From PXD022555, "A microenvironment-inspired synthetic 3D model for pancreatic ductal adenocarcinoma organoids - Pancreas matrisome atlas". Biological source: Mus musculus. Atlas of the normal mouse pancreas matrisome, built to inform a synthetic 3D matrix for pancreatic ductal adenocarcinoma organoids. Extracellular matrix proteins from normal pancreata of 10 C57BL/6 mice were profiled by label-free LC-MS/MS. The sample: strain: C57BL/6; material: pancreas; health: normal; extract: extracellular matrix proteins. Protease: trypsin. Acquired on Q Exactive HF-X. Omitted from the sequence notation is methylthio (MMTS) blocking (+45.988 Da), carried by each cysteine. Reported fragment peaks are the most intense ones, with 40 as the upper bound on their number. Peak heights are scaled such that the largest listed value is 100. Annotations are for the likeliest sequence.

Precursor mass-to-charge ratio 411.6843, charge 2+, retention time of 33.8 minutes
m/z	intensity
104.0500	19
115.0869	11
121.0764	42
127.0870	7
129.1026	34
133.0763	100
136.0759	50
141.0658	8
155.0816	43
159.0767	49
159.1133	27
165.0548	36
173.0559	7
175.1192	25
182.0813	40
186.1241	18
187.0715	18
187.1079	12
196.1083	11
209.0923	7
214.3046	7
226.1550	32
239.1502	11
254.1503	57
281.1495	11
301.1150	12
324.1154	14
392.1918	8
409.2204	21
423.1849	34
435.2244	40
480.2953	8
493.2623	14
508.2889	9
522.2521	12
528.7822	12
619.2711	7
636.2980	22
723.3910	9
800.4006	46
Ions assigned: 175.1192 y(1), 324.1154 y(2), 423.1849 y(3), 522.2521 y(4), 636.2980 y(5), 187.0715 b(2), 301.1150 b(3), 619.2711 y(5)-NH3, 159.0767 a(2)
Assignment: DANVVCR
Conf.: secure
Molecular formula: C31H55N11O11S2 | Precursor mass error: +2.0 ppm | Matched intensity: 20% | Cleavages seen: 5 of 6 | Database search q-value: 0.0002 | Residues the ladder does not order: D1-A2